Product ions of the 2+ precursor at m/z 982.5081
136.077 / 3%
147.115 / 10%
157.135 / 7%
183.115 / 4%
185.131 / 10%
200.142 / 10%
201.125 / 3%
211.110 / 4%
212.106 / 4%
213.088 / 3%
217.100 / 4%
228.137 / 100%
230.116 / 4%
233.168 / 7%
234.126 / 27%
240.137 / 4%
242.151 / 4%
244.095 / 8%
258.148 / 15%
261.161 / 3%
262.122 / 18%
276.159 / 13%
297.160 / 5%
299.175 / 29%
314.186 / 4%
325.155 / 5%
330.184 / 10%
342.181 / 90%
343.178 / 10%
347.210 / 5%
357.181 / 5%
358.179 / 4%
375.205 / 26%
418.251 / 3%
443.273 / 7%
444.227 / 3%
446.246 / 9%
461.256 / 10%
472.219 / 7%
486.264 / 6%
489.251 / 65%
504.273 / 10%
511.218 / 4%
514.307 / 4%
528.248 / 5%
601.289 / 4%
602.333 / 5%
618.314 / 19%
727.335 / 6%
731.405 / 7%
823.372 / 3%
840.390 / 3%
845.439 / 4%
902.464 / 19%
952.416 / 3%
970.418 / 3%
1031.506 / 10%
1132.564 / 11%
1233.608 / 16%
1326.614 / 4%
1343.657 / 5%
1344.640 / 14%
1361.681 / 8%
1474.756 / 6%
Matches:
1. NLNFT[+79.9663]KGHLKLIQ[+0.9840]DNK [75%]
2. NLNFT[+79.9663]KGHLKLIQDN[+0.9840]K [25%]
Annotated peaks under the best match: 147.115 = y(1), 261.161 = y(2), 618.314 = y(5), 731.405 = y(6), 228.137 = b(2), 342.181 = b(3), 489.251 = b(4), 358.179 = y(3)-H2O, 601.289 = y(5)-NH3, 211.110 = b(2)-NH3, 325.155 = b(3)-NH3, 472.219 = b(4)-NH3, 200.142 = a(2), 314.186 = a(3), 461.256 = a(4), 234.126 = NF-CO internal, 262.122 = NF internal, 375.205 = LNF internal, 343.178 = b(3) M+1

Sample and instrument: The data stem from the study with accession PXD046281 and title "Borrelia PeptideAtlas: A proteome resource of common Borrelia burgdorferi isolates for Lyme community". organism=Borreliella burgdorferi.